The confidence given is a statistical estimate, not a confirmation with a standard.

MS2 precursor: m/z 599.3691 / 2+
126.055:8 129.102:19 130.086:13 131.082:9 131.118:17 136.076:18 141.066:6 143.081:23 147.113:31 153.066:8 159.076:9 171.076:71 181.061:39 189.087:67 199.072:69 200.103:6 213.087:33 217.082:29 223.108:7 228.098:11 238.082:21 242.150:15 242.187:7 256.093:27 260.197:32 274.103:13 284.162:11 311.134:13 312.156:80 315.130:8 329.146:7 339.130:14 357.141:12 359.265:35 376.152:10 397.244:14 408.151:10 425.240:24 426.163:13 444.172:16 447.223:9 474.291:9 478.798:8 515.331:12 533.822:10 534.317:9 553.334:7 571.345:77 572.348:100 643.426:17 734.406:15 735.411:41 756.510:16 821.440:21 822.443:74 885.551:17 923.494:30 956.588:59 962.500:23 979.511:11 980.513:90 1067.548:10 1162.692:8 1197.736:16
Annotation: 515.331 y(4)+, 643.426 y(5)+ +K, 756.510 y(6)+ +L, 885.551 y(7)+ +E, 956.588 y(8)+ +A, 478.798 y(8)++, 242.150 b(2)+ +LQ, 533.822 y(9)-H2O++, 534.317 y(9)-NH3++, 1197.736 parent+
Top candidate: LQAELKINIR 0.85 or other 0.15
Precursor mass error: -0.4 ppm
Matched intensity: 11%
Bonds covered: 5 of 9
Source protein: Acetyl-CoA carboxylase 1 (ACACA, Q13085)
Protein's organism: Homo sapiens
Specificity: one end was not made by the enzyme

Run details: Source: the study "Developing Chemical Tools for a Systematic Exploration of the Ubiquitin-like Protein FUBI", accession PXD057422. The sample comes from Homo sapiens. Conditions of this sample: strain: HEK293T; material: cell lysate pulldown; extract: neutravidin affinity pulldown. The enzyme used for digestion was trypsin. Measurements were performed with Orbitrap Exploris 480 as the instrument. Charge deconvolution was applied to those fragments whose charge was readable.